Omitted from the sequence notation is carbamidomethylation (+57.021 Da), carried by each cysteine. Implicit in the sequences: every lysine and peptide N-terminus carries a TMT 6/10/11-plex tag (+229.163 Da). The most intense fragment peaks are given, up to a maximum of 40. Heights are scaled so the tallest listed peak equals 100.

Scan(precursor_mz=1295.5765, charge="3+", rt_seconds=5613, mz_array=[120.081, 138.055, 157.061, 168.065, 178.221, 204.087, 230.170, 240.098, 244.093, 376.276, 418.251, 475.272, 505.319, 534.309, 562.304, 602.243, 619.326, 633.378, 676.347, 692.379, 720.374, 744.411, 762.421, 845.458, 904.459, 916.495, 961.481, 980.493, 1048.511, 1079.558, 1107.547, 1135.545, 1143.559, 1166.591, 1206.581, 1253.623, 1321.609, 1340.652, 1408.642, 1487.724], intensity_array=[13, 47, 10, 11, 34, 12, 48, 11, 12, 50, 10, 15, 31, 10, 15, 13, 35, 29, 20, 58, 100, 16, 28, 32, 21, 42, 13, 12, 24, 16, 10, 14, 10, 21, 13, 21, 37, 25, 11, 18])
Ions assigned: y1 = 376.276, y2 = 505.319, y3 = 633.378, y4 = 762.421, y6 = 980.493, y7 = 1143.559, b2 = 418.251, b3 = 475.272, b4 = 562.304, b5 = 619.326, b6 = 720.374, b8 = 904.459, b9 = 961.481, b10 = 1048.511, b11 = 1135.545, b12 = 1206.581, b13 = 1321.609, b14 = 1408.642, y4-18 = 744.411, y5-64 = 845.458, y6-64 = 916.495, y7-64 = 1079.558, y8-64 = 1166.591, y9-64 = 1253.623, y10-64 = 1340.652, y11-64 = 1487.724, a4 = 534.309, a6 = 692.379, a11 = 1107.547, F immonium = 120.081, intact tag = 230.170
Putative peptide: TSGSGTPSGSSADSSTSSSSSSSGAFSSSYAM(+15.99)EQEK
How sure: very high
Other candidates: n/a
Elemental formula: C149[13C]8H248N40[15N]2O70S; Matched intensity: 83%; Bond coverage: 18 of 35; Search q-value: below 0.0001; Measured neutral mass: 3883.708 Da

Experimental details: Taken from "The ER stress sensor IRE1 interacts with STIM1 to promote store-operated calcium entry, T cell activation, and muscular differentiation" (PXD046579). The biological material was derived from Mus musculus. Lysis, trypsin digestion, TMT labelling, pooling, Fe-NTA phosphopeptide enrichment; nanoLC C18 180 min gradient on Orbitrap Fusion Lumos, DDA with HCD MS2 in Orbitrap. Conditions of this sample: strain: mouse embryonic fibroblasts; material: cells; medium: 25 mM glucose medium; extract: Fe-NTA phosphopeptide enrichment; mixed genotypes: IRE1 knockout and IRE1 knockout with IRE1-HA re-expression. The enzyme used for digestion was trypsin. MS/MS on Orbitrap Fusion Lumos, fragmentation by HCD.